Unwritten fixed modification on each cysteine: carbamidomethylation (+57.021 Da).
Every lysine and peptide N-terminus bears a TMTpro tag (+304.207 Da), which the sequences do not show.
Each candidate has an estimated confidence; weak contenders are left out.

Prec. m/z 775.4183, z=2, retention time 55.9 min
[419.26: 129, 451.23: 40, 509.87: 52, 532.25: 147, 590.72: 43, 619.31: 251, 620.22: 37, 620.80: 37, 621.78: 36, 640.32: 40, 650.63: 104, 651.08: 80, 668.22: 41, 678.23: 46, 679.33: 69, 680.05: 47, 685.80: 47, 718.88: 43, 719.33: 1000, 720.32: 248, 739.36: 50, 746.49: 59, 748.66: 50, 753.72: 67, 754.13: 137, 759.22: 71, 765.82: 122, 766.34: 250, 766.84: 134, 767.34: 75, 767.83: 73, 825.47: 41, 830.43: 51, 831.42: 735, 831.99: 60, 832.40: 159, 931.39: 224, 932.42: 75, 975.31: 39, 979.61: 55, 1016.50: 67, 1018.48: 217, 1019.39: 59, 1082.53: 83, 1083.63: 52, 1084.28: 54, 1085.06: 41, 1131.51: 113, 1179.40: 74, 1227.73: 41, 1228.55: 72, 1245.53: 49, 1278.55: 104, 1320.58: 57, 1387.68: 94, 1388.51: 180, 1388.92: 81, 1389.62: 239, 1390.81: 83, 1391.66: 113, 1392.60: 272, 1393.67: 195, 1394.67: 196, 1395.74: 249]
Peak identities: y6+ (719.33); y8+ (931.39); y9+ (1018.48); y9++ (509.87); y10+ (1131.51); b1+ (419.26); b2+ (532.25); b3+ (619.31); b5+ (831.42); b7+ (1016.50); b8+ (1179.40); b9+ (1278.55); precursor-H2O++ (766.34); b3+ isotope (620.22); y6+ isotope (720.32); y8+ isotope (932.42); y9+ isotope (1019.39)
Likeliest peptide: NLSPDGQYVPR 0.99
Modified residues: only the fixed ones
Molecular formula: C62[13C]7H109N17[15N]2O21
Calculated monoisotopic mass: 1548.8221 Da
Precursor error: -0.0 ppm
Share of listed intensity explained: 48%
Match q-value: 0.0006
Organism: Macaca mulatta
Stretches of unproven order: P4-D5, G6-Q7, P10-R11

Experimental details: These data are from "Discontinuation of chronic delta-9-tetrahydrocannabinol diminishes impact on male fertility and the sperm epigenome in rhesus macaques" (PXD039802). Organism(s): Macaca mulatta. Proteins were digested with trypsin. Measured on Orbitrap Fusion. The fragment scans are low resolution (about ±0.5 m/z).